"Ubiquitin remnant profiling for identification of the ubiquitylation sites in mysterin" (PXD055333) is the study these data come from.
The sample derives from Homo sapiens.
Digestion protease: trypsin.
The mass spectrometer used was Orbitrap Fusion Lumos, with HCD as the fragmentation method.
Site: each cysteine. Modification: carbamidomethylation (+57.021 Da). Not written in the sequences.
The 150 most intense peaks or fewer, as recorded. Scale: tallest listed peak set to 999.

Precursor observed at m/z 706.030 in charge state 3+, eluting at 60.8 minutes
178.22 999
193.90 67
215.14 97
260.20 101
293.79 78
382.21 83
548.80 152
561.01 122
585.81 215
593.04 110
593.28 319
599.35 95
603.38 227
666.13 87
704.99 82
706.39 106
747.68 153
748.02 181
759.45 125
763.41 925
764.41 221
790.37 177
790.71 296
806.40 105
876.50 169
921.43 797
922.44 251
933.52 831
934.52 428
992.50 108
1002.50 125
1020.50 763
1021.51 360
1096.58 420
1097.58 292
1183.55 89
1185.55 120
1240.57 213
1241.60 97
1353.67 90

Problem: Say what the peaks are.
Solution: 260.20 y2, 382.21 y5++, 548.80 y8++, 603.38 y4, 763.41 y5, 764.41 y5 isotope, 806.40 b7, 876.50 y6, 921.43 b8, 922.44 b8 isotope, 933.52 y7, 934.52 y7 isotope, 1002.50 b9-H2O, 1020.50 b9, 1021.51 b9 isotope, 1096.58 y8, 1097.58 y8 isotope, 1183.55 b10, 1240.57 b11, 1353.67 b12

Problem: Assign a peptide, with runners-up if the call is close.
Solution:
  KIQESYGDVYGICTK(+114.04)LK: 0.98

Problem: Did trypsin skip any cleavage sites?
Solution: 1, C-terminal to K1.

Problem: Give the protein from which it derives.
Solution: Plasma membrane calcium-transporting ATPase 1 (ATP2B1, P20020), residues 48 to 64.

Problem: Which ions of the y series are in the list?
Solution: y2, y4, y5, y6, y7 and y8.

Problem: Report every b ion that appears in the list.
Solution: b7, b8, b9, b10, b11 and b12.